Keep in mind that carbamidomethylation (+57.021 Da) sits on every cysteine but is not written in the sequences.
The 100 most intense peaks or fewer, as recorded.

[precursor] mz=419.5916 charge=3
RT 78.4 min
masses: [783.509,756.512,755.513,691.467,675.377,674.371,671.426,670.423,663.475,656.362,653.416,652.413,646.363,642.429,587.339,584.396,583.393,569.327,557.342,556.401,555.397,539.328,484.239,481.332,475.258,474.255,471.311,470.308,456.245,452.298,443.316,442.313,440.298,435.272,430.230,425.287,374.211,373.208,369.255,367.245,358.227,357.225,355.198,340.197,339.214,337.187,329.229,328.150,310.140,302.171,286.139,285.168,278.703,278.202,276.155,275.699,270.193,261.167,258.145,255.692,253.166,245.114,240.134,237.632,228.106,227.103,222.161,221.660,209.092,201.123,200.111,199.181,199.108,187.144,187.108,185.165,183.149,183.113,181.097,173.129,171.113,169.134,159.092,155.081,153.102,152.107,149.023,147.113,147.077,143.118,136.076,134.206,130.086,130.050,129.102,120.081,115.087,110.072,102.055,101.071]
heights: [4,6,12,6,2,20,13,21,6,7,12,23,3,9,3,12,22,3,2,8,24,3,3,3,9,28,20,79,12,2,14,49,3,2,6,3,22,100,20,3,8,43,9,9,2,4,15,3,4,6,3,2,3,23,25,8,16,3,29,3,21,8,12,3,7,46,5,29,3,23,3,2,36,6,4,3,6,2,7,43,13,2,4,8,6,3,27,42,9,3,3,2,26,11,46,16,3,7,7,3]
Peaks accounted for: 147.113 is y1, 276.155 is y2, 373.208 is y3, 187.108 is y3 2+, 474.255 is y4, 237.632 is y4 2+, 587.339 is y5, 674.371 is y6, 270.193 is b2, 357.225 is b3, 470.308 is b4, 583.393 is b5, 670.423 is b6, 783.509 is b7, 129.102 is y1-H2O, 130.086 is y1-NH3, 258.145 is y2-H2O, 355.198 is y3-H2O, 456.245 is y4-H2O, 569.327 is y5-H2O, 285.168 is y5-H2O 2+, 656.362 is y6-H2O, 253.166 is b2-NH3, 339.214 is b3-H2O, 340.197 is b3-NH3, 452.298 is b4-H2O, 652.413 is b6-H2O, 329.229 is a3, 442.313 is a4, 555.397 is a5, 642.429 is a6, 755.513 is a7, 171.113 is int. TP-CO, 173.129 is int. SL-CO, 181.097 is int. TP-H2O, 183.113 is int. SL-H2O, 199.108 is int. TP, 201.123 is int. SL, 209.092 is int. PE-H2O, 227.103 is int. PE, 302.171 is int. SLT, 310.140 is int. TPE-H2O, 328.150 is int. TPE, 102.055 is Imm-E, 200.111 is int. TP 13C, 228.106 is int. PE 13C, 358.227 is b3 13C, 374.211 is y3 13C, 443.316 is a4 13C, 471.311 is b4 13C, 475.258 is y4 13C, 556.401 is a5 13C, 584.396 is b5 13C, 653.416 is b6-H2O 13C, 671.426 is b6 13C, 675.377 is y6 13C, 756.512 is a7 13C
Candidates, best first:
1. LRSLLSLTPEK [very strong]
Modified residues: none; Calculated monoisotopic mass: 1255.7500 Da; Bond coverage: 9 of 10; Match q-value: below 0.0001; From protein: Protein FAM83B (Fam83b, Q0VBM2); Location: 775-785; Precursor neutral mass: 1255.753 Da

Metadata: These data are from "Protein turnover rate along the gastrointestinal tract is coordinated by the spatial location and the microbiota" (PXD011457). The material is from Mus musculus. Recorded for this sample: fraction: SAX fraction pH 11. Protease used: trypsin. Acquired with HCD fragmentation.